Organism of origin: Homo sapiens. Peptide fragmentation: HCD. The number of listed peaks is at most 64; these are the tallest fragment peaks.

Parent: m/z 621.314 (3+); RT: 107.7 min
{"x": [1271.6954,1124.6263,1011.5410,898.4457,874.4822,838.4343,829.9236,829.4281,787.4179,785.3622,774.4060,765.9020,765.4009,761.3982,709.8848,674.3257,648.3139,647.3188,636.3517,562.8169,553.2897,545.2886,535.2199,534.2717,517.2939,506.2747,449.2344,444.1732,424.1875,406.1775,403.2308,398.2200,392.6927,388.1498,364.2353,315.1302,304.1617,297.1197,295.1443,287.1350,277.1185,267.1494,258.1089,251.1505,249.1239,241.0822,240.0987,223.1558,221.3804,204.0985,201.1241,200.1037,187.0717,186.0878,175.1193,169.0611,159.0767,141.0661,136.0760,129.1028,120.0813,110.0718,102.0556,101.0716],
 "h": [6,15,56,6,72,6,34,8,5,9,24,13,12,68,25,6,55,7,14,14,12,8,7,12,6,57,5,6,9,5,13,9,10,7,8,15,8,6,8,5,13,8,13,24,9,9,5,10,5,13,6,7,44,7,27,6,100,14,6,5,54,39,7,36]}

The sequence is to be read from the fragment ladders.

A precursor at m/z 621.314 with charge 3+ means a neutral mass of 1860.920 Da.

y series, C-terminal end first, starting from the mass of water plus a proton (19.018):
y1 175.1193: +156.1015 = R
y2 304.1617: +129.0424 = E
y3 403.2308: +99.0691 = V
y4 534.2717: +131.0409 = M
y5 648.3139: +114.0422 = N
y6 761.3982: +113.0843 = L/I
y7 874.4822: +113.0840 = L/I
y8 1011.5410: +137.0588 = H
y9 1124.6263: +113.0853 = L/I
y10 1271.6954: +147.0691 = F
Subtracting the last y ion from MH+: 590.23 = a gap (residues unknown)

b ladder (N-terminus first), start = proton (1.007):
b 187.0717: +186.0644 = a gap that fits W, or A + D, or E + G (order open)
b 315.1302: +128.0585 = Q
b 444.1732: +129.0430 = E

Joining the ladders at b 444.1732 and y 1271.6954: 147.07 = F

Putting the steps together: <186.0644>QEFFLHLLNMVER. This is not a full sequence. Each L may be isoleucine.

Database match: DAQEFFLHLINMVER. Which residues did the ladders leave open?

186.0644 = DA (calculated 186.064)
Peptide mass: 1860.919 Da (calculated).

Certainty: 0.99
Ion assignments: 175.1193 -> y1 | 304.1617 -> y2 | 403.2308 -> y3 | 534.2717 -> y4 | 648.3139 -> y5 | 761.3982 -> y6 | 874.4822 -> y7 | 1011.5410 -> y8 | 506.2747 -> y8(2+) | 1124.6263 -> y9 | 562.8169 -> y9(2+) | 1271.6954 -> y10 | 636.3517 -> y10(2+) | 709.8848 -> y11(2+) | 774.4060 -> y12(2+) | 838.4343 -> y13(2+) | 187.0717 -> b2 | 315.1302 -> b3 | 444.1732 -> b4 | 765.4009 -> y12-H2O(2+) | 829.4281 -> y13-H2O(2+) | 829.9236 -> y13-NH3(2+) | 169.0611 -> b2-H2O | 297.1197 -> b3-H2O | 159.0767 -> a2 | 287.1350 -> a3 | 200.1037 -> AQ internal | 223.1558 -> LH-CO internal | 240.0987 -> QE-H2O internal | 249.1239 -> EF-CO internal | 251.1505 -> LH internal | 258.1089 -> QE internal | 267.1494 -> FF-CO internal | 277.1185 -> EF internal | 295.1443 -> FF internal | 364.2353 -> LHL internal | 398.2200 -> FLH internal | 406.1775 -> EFF-H2O internal | 424.1875 -> EFF internal | 545.2886 -> FFLH internal | 101.0716 -> imm. Q | 102.0556 -> imm. E | 110.0718 -> imm. H | 120.0813 -> imm. F | 765.9020 -> y12-H2O(2+) M+1